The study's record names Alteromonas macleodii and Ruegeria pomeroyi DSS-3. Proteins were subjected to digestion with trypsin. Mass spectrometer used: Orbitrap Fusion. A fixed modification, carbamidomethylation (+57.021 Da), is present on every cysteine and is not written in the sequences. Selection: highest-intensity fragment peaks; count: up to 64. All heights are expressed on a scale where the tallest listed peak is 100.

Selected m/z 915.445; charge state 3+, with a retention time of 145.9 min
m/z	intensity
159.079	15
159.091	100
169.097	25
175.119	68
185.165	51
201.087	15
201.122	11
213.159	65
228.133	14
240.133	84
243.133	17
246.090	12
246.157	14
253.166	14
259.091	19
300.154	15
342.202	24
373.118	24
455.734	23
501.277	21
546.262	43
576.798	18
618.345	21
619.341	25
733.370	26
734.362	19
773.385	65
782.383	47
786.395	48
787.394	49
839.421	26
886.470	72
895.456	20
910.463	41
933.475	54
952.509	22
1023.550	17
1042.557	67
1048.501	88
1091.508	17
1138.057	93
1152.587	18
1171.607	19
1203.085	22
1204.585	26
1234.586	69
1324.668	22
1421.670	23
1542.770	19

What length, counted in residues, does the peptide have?
The peptide is 23 residues long.

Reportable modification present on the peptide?
Nope.

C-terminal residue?
Arginine (R)

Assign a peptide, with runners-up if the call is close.
LRPEVEDALEATWWDSLDQMIAR [almost certain]

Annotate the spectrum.
175.119  y1
246.157  y2
618.345  y5
733.370  y6
933.475  y8
1048.501  y9
1234.586  y10
839.421  b7
910.463  b8
455.734  b8^2+
1023.550  b9
1152.587  b10
576.798  b10^2+
1324.668  b12
253.166  b2-17
240.133  b4-17^2+
201.087  int EA
201.122  int SL
243.133  int LE
300.154  int DAL
159.091  imm. W

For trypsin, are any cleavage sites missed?
There are none.

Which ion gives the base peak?
Ion: imm. W. m/z: 159.091. Corresponds to the immonium ion of tryptophan.